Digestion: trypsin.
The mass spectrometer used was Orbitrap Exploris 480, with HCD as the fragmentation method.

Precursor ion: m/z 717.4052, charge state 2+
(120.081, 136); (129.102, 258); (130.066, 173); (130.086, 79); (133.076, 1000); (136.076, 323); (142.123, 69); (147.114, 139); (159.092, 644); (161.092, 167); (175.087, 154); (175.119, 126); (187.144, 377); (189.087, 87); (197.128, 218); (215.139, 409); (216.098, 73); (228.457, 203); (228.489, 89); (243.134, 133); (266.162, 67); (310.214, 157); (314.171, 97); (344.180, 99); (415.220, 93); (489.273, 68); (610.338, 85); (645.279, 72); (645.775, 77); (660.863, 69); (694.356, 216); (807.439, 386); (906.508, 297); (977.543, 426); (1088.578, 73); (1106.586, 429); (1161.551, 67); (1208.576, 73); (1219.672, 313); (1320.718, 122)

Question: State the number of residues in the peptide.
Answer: Peptide length = 13 residues.

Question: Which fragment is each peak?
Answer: [(1106.586, "y10"), (977.543, "y9"), (215.139, "b2"), (807.439, "y7"), (187.144, "a2"), (1219.672, "y11"), (906.508, "y8"), (129.102, "y1-H2O"), (197.128, "b2-H2O"), (694.356, "y6"), (310.214, "b3-H2O"), (147.114, "y1"), (243.134, "internal LE"), (1320.718, "y12"), (344.180, "internal TLE"), (314.171, "internal LEA"), (415.220, "internal TLEA"), (610.338, "y11^2+"), (130.086, "y1-NH3"), (1088.578, "y10-H2O"), (216.098, "internal NT"), (660.863, "y12^2+"), (489.273, "y9^2+")]

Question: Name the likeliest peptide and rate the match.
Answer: ITLEAVLNTTCKK
Conf.: firm

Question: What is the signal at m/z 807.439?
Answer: The ion observed at m/z 807.439 is y7. It represents the last 7 residues (LNTTCKK), charge 1+.

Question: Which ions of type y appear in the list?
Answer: y1, y6, y7, y8, y9, y10, y11 and y12.